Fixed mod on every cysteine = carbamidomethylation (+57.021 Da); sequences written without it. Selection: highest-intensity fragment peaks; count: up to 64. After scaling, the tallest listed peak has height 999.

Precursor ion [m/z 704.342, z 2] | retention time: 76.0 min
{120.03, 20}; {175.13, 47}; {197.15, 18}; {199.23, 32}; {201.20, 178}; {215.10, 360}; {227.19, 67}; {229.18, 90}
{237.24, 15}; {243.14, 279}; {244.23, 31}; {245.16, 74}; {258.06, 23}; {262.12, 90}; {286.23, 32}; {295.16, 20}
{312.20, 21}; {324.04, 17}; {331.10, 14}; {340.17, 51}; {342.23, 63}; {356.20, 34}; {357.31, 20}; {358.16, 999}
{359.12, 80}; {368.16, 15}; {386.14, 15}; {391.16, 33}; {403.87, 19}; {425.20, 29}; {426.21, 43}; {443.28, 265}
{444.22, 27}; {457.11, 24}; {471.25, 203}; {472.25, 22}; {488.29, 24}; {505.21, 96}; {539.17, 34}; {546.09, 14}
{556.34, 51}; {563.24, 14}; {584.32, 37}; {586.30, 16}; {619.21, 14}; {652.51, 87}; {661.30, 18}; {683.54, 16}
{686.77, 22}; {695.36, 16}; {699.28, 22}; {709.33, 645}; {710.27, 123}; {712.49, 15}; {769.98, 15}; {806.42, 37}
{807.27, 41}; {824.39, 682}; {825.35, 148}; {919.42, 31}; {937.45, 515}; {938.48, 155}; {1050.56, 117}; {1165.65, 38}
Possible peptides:
* LEDILDGFNESR, very high
Modifications: none; Theoretical neutral mass: 1406.6678 Da; Bonds covered: 10 of 11; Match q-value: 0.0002; Stretches of unproven order: L1-E2
Ion assignments:
b3: 358.16
y7: 824.39
y6: 709.33
y8: 937.45
a2: 215.10
b2: 243.14
a4: 443.28
b4: 471.25
y8 13C: 938.48
y7 13C: 825.35
y6 13C: 710.27
y9: 1050.56
y4: 505.21
y2: 262.12
y5: 652.51
b3 13C: 359.12
y2-NH3: 245.16
b3-H2O: 340.17
a5: 556.34
y1: 175.13
y7-NH3: 807.27
y10: 1165.65
y7-H2O: 806.42
b5: 584.32
y3: 391.16
y8-H2O: 919.42
y4-NH3: 488.29
b6: 699.28
b4 13C: 472.25
imm F: 120.03

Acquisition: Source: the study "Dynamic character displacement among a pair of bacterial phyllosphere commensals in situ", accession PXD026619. The study covers Rhizobium sp. Leaf68 and Sphingomonas sp. Leaf257. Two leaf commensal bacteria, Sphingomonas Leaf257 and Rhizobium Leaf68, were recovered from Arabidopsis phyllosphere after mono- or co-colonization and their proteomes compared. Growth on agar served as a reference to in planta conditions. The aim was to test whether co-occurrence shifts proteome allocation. Proteins were proteolysed with trypsin. Instrument: Orbitrap Fusion (fragmentation by HCD). MS2 resolution: low (0.5 m/z tolerance).